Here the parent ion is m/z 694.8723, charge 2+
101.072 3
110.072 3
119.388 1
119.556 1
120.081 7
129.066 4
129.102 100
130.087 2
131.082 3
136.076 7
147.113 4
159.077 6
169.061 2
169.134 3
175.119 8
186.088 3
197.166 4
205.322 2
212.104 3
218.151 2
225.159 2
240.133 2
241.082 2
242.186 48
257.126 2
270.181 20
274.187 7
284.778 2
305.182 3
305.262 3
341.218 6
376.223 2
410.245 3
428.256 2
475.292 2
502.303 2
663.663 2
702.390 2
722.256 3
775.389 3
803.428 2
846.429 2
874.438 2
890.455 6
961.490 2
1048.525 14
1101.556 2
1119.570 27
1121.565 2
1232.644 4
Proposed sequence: [Carbamidomethyl]-VLASASTAEVEVR
Assignment confidence: 80%
Peak annotations:
| m/z | ion |
|---|---|
| 129.102 | a1 |
| 131.082 | internal AS-CO |
| 159.077 | internal AS |
| 175.119 | y1 |
| 242.186 | a2 |
| 270.181 | b2 |
| 274.187 | y2 |
| 341.218 | b3 |
| 410.245 | b4-H2O |
| 428.256 | b4 |
| 502.303 | y4 |
| 702.390 | y6 |
| 803.428 | y7 |
| 890.455 | y8 |
| 961.490 | y9 |
| 1048.525 | y10 |
| 1101.556 | y11-H2O |
| 1119.570 | y11 |
| 1232.644 | y12 |

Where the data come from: Source species: Cupriavidus necator H16. Recorded for this sample: strain: Re2058/pCB113 (derived from H16); material: promoter pull-down eluate from crude protein extract; medium: mineral salts medium with canola oil and urea; treatment: promoter DNA pull-down. Proteolytic enzyme: trypsin. Acquisition instrument: Q Exactive HF. Processing: isotope clusters collapsed and converted to charge 1; other peaks left as measured.